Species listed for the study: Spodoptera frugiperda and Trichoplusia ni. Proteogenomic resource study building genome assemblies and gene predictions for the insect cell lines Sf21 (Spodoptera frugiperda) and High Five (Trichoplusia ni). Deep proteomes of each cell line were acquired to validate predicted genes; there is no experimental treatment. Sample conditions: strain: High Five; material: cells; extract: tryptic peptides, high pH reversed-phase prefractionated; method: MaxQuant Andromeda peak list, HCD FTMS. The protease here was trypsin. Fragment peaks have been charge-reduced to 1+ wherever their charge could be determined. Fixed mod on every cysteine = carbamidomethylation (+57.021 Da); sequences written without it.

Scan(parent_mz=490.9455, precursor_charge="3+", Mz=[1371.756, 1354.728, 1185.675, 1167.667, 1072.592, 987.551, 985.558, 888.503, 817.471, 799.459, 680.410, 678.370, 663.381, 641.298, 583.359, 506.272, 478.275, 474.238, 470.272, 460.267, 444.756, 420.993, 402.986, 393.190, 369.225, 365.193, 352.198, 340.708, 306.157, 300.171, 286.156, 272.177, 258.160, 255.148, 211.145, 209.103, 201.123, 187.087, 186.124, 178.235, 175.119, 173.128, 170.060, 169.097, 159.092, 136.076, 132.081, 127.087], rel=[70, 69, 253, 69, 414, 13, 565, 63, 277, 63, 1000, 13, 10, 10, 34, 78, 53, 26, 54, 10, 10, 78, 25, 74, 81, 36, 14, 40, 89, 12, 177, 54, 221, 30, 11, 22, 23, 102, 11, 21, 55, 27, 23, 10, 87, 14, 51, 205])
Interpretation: VWLSPAHPLTPPR
Confidence: 0.99
Other candidates: none found
Mods: none
Share of listed intensity explained: 84%
Bonds covered: 11 of 12
Source protein: E3 ubiquitin-protein ligase listerin (LOC113501417, A0A7E5WD43)
Position in protein: 922-934
Residues the ladder does not order: none
Interpreted peaks:
175.119	y1
369.225	y3
470.272	y4
583.359	y5
680.410	y6
340.708	y6++
817.471	y7
888.503	y8
444.756	y8++
985.558	y9
1072.592	y10
1185.675	y11
1371.756	y12
286.156	b2
255.148	y2-NH3
352.198	y3-NH3
663.381	y6-NH3
799.459	y7-H2O
1167.667	y11-H2O
1354.728	y12-NH3
258.160	a2
169.097	int(PA)
173.128	int(LS-CO)
201.123	int(LS)
209.103	int(AH)
211.145	int(PL)
272.177	int(WL-CO)
300.171	int(WL)
306.157	int(PAH)
393.190	int(SPAH)
159.092	immonium W